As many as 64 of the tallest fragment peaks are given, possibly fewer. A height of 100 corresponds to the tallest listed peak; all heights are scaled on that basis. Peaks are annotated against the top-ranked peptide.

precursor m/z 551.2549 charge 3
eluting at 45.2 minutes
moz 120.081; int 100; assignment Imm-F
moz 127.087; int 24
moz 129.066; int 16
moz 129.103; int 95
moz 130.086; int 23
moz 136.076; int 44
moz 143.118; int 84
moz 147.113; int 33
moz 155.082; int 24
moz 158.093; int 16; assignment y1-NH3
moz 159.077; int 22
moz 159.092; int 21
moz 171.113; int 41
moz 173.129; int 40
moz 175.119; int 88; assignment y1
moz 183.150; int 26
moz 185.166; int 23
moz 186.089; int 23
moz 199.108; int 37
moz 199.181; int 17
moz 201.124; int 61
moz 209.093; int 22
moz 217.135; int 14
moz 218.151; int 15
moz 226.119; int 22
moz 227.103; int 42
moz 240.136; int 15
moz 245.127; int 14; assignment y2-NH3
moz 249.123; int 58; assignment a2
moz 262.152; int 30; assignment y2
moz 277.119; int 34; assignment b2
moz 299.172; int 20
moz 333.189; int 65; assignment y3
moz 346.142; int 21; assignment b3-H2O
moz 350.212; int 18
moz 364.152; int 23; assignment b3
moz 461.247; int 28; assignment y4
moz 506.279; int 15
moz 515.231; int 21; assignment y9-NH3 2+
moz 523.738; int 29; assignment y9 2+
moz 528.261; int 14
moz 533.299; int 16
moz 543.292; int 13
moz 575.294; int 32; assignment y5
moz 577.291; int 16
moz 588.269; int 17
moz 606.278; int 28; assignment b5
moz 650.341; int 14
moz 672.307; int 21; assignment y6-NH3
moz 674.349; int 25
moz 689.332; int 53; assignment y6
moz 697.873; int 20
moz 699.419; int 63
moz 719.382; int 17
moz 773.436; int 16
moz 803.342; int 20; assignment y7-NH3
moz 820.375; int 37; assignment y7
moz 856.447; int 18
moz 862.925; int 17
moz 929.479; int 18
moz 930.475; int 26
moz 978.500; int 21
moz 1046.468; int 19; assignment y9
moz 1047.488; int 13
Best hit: FESLEPEMNNQASR 0.99
PTMs: none; Precursor error: +7.3 ppm; Share of listed intensity explained: 38%; Backbone bonds with an ion: 10 of 13; Source protein: Spectrin beta chain, non-erythrocytic 1 (Sptbn1, Q62261); Position in protein: 891-904; Measured neutral mass: 1650.743 Da; Order taken from the database: F1-E2, L4-E5, P6-E7

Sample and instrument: The sample was sourced from Mus musculus. Sample conditions: material: brain tryptic digest; dose: 100 ng peptide injected. Cleavage enzyme: trypsin. Setup: Q Exactive, HCD.